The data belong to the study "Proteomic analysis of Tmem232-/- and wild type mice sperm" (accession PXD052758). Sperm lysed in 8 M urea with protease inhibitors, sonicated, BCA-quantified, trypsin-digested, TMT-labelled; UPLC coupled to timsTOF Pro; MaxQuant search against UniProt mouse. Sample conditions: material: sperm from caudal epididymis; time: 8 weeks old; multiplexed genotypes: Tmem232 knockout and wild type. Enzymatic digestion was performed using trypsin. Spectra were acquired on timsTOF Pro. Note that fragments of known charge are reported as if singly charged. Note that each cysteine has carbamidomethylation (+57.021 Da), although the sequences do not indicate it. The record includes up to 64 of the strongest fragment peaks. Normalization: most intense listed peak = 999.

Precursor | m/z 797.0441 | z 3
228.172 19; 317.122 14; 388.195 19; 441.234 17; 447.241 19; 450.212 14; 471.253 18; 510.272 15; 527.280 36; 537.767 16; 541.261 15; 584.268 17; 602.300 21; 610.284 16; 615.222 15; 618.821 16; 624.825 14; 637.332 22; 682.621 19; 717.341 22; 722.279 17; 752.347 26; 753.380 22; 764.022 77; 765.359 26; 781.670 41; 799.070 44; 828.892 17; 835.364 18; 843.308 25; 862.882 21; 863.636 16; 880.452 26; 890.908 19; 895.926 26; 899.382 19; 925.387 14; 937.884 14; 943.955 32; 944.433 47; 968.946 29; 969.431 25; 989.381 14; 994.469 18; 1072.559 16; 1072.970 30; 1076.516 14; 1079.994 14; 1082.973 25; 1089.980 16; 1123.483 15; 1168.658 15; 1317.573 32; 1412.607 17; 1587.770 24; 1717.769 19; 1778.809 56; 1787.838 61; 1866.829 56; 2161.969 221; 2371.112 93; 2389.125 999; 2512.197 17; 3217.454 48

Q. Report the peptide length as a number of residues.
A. The peptide has 21 residues.

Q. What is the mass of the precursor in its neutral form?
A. Take the m/z, subtract 1.00728, multiply what remains by 3, and you get 2388.110 Da.

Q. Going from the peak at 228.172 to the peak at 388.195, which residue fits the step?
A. gap=160.023; residue=cysteine (C) with carbamidomethylation; residue mass=160.031

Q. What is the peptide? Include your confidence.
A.
* VKCDVNSGLVCYNKDQGGTFK, very strong, 99%

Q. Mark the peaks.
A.
228.172: b2
388.195: b3
602.300: b5
637.332: y6
752.347: y7
764.022: y20 3+
765.359: y13 2+
828.892: y15-NH3 2+
880.452: y8
943.955: y17 2+
969.431: b17 2+
1072.559: b10
1072.970: y19-NH3 2+
1317.573: y11
1787.838: y16
2161.969: y19
2389.125: p